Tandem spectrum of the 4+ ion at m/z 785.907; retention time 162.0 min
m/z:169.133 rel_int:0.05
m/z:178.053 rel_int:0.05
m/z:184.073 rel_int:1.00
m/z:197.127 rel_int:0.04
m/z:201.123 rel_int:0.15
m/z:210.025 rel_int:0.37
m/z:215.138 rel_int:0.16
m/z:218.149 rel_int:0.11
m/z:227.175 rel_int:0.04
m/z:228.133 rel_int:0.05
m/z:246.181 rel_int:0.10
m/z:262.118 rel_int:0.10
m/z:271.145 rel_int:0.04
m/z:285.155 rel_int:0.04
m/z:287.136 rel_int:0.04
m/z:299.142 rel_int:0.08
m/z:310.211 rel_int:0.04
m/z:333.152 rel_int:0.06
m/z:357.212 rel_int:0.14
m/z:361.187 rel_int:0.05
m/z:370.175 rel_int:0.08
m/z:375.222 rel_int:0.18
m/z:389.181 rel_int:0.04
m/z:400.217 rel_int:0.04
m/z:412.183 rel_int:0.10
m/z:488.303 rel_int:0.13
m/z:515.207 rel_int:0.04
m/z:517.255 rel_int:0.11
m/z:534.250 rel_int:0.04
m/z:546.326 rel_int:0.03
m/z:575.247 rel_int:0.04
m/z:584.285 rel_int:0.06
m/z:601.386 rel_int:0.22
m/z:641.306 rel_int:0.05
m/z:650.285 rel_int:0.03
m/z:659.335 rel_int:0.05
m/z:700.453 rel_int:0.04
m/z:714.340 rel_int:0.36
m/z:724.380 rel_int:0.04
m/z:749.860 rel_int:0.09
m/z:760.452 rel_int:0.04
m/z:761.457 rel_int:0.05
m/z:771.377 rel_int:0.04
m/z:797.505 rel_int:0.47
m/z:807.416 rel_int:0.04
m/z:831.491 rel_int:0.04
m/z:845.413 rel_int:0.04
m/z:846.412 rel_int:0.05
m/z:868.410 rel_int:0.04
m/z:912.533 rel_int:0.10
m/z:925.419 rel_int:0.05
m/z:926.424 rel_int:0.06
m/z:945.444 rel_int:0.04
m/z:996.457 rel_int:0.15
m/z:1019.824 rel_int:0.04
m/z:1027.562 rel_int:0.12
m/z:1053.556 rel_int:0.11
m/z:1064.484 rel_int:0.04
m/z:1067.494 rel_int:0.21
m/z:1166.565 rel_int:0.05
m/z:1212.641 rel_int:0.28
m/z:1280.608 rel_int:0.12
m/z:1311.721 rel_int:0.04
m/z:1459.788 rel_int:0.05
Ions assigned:
  246.18 y2
  375.22 y3
  488.30 y4
  601.39 y5
  700.45 y6
  797.51 y7
  912.53 y8
  1027.56 y9
  1212.64 y11
  1311.72 y12
  389.18 b4
  650.29 b7
  868.41 b9
  925.42 b10
  996.46 b11
  1067.49 b12
  1166.57 b13
  1280.61 b14
  357.21 y3-H2O
  361.19 a4
  262.12 int(FGG)
  285.16 int(AVN)
  310.21 int(PVL)
  333.15 int(NFA)
  926.42 b10 isotope
Best match: YGPAFGGFAGAAVNFALAFVGQDDPVLIEVK
Confidence: confident
Explained intensity: 42%
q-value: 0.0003
Observed mass: 3139.599 Da

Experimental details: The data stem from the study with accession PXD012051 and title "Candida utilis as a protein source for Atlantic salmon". Organism of origin: Salmo salar. Sample conditions: material: blood plasma. The digest was prepared with trypsin. Mass spectrometer: Q Exactive.